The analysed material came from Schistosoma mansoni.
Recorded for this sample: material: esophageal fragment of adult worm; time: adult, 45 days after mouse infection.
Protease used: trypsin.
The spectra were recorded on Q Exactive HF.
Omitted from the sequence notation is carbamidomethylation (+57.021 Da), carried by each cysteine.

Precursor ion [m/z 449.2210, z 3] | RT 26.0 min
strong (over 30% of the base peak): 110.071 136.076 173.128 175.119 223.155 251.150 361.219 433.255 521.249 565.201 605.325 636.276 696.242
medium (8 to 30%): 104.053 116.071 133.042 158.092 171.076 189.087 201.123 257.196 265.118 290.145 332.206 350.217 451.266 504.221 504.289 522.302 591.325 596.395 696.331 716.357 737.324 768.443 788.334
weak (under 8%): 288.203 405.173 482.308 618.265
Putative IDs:
* HLVTASTDCSVR, probability 0.99
Mods: only the fixed ones | Precursor mass error: -3.3 ppm
Fragment ions:
y1 175.12
y3 361.22
y4 521.25
y5 636.28
y6 737.32
b2 251.15
b3 350.22
b4 451.27
b5 522.30
y1-NH3 158.09
y4-NH3 504.22
y5-H2O 618.27
b3-H2O 332.21
b4-H2O 433.26
b5-H2O 504.29
b6-H2O 591.33
a2 223.16
internal ST-H2O 171.08
internal VT-CO 173.13
internal ST 189.09
internal VT 201.12
immonium H 110.07
immonium C(cam) 133.04